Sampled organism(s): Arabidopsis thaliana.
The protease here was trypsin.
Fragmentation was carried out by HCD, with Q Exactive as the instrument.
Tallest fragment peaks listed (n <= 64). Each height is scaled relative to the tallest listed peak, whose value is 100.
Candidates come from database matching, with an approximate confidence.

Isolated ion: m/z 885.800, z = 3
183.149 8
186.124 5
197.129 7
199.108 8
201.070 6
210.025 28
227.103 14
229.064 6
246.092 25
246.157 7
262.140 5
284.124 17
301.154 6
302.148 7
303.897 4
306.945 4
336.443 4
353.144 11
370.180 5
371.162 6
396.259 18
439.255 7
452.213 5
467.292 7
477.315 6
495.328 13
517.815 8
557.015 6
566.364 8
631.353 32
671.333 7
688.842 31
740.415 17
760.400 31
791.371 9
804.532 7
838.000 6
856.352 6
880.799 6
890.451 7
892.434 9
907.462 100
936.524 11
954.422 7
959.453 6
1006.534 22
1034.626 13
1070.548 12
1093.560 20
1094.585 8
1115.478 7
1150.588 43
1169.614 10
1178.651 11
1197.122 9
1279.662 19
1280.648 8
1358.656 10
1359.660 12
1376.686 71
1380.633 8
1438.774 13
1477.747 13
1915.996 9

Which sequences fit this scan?
MNPIGKVPVLETPEGSVFESNAIAR
Assignment confidence: high
Alternatives: n/a

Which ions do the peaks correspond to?
y_8+ 907.46, y_13+ 1376.69, y_11+ 1150.59, y_6+ 631.35, y_7+ 760.40, y_13++ 688.84, b_2+ 246.09, y_9+ 1006.53, y_10+ 1093.56, int PIGK 396.26, int PEG 284.12, b_7+ 740.42, int PE 227.10, int PIGKV 495.33, y_14+ 1477.75, y_13-NH3+ 1359.66, b_9+ 936.52, b_11+ 1178.65, y_13-H2O+ 1358.66, y_18+ 1916.00, b_23-NH3++ 1197.12, int TP 199.11, int PVLE 439.26, y_8-NH3+ 890.45, int VP 197.13, y_2+ 246.16, b_2-NH3+ 229.06, int GK 186.12

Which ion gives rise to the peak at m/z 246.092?
m/z 246.092: b_2+, the first 2 residues (MN), charge 1+.

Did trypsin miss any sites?
Yes; the enzyme missed 1, after K6.

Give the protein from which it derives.
Probable elongation factor 1-gamma 1 (At1g09640, O04487), residues 48 to 72.